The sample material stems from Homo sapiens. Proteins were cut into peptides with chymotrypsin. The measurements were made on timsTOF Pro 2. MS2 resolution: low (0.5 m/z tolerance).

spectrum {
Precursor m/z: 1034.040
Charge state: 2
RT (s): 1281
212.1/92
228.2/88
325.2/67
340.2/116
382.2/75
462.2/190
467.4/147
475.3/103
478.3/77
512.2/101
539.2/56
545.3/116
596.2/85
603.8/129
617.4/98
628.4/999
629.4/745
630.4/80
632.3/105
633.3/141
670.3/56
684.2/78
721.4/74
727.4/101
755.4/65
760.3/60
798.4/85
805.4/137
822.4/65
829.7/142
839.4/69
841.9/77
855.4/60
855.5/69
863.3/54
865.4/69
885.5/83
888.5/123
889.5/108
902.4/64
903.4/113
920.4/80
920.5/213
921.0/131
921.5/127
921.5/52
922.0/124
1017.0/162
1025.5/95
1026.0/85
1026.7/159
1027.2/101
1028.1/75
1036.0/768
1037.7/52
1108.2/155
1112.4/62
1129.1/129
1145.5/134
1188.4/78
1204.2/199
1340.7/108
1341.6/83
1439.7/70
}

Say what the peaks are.
628.4 = y6, 727.4 = y7, 855.5 = y8, 1112.4 = y10, 721.4 = y13^2+, 822.4 = y15^2+, 920.5 = y17^2+, 228.2 = b2, 325.2 = b3, 755.4 = b7, 1340.7 = b12, 1439.7 = b13, 478.3 = b5-NH3, 467.4 = a5, 1341.6 = b12 isotope

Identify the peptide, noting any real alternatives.
VKPVAMEEAQEKVPPNSTL (almost certain)

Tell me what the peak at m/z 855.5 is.
m/z 855.5 is due to y8, that is, the last 8 residues (KVPPNSTL), charge 1+.

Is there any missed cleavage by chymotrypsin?
None present.

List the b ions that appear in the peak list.
b2, b3, b7, b12 and b13.